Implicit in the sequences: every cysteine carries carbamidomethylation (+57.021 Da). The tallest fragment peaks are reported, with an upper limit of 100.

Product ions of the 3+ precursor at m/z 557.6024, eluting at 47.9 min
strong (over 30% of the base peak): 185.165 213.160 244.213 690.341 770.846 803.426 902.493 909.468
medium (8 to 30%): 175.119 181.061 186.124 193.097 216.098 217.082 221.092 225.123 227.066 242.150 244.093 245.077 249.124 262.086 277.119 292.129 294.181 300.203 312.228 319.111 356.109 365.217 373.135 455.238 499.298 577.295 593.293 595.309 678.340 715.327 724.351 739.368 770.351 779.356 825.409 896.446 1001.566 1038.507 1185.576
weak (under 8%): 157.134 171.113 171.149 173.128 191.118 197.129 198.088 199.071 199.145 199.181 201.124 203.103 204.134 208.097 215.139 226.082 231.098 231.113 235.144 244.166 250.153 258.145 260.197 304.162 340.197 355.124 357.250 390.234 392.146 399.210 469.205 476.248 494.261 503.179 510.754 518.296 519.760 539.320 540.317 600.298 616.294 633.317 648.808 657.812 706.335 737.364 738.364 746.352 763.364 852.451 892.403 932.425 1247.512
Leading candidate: IQDEFEGKETEAFK
Confidence: secure, 99%
Other candidates: none in contention
Theoretical neutral mass: 1669.7835 Da; Precursor mass error: +1.1 ppm; Cleavages seen: 12 of 13; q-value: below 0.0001; Protein match: Gelsolin repeat protein, putative (EHI_009570, C4LZ32)
Fragment matches: 294.18 [y2 +FK]; 365.22 [y3 +A]; 494.26 [y4 +E]; 595.31 [y5 +T]; 724.35 [y6 +E]; 852.45 [y7 +K]; 909.47 [y8 +G]; 455.24 [y8^2]; 1038.51 [y9 +E]; 519.76 [y9^2]; 1185.58 [y10 +F]; 593.29 [y10^2]; 657.81 [y11^2 +E]; 715.33 [y12^2 +D]; 779.36 [y13^2 +Q]; 242.15 [b2 +IQ]; 476.25 [y4-H2O]; 577.30 [y5-H2O]; 706.34 [y6-H2O]; 510.75 [y9-H2O^2]; 648.81 [y11-H2O^2]; 770.35 [y13-H2O^2]; 770.85 [y13-NH3^2]; 225.12 [b2-NH3]; 355.12 [internal QDE-H2O]; 373.14 [internal QDE]; 392.15 [internal DEF]

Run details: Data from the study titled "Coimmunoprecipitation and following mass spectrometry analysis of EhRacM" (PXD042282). This one is from Entamoeba histolytica HM-1:IMSS. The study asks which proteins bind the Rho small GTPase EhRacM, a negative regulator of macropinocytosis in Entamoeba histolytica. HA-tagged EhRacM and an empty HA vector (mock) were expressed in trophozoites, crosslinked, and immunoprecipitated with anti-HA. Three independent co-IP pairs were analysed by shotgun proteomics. Sample details: strain: HM-1:IMSS; material: trophozoites; genotype: empty vector (pEhEx-HA mock); treatment: DSP crosslinking; medium: BIS medium; extract: anti-HA co-immunoprecipitation eluate. enzyme=trypsin. Instrument of acquisition: Orbitrap Fusion Lumos.